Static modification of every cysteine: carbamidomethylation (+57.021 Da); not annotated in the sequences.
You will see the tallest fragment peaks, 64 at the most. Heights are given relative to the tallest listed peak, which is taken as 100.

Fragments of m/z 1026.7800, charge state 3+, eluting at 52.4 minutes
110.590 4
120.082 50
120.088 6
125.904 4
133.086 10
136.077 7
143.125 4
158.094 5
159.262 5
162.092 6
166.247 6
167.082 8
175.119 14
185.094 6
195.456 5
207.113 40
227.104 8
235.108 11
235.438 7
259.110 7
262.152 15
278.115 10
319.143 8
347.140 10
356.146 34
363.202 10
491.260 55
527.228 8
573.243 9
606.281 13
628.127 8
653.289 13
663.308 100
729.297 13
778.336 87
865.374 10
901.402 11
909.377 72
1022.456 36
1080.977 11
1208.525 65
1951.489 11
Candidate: SFFSNYTAPSATM[Oxidation]SSFQGELMDGDQTSR
Confidence: fairly confident
Formula: C130H192N34O49S2
Share of listed intensity explained: 76%
Bond coverage: 12 of 27
Protein match: E3 ubiquitin-protein ligase RNF34 (RNF34, Q969K3)
Protein positions: 178-205
Organism: Homo sapiens
Observed mass: 3077.318 Da
Marked peaks: 120.082 (F immonium) | 136.077 (Y immonium) | 158.094 (y1-NH3) | 167.082 (int(PS-H2O)) | 175.119 (y1) | 185.094 (int(PS)) | 207.113 (a2) | 235.108 (b2) | 262.152 (y2) | 278.115 (int(NY)) | 363.202 (y3) | 491.260 (y4) | 606.281 (y5) | 663.308 (y6) | 729.297 (b6-NH3) | 778.336 (y7) | 909.377 (y8) | 1022.456 (y9) | 1080.977 (y20^2) | 1208.525 (y11)

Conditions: The sample is from Homo sapiens. Protein digestion was performed with trypsin. MS/MS fragmentation: HCD.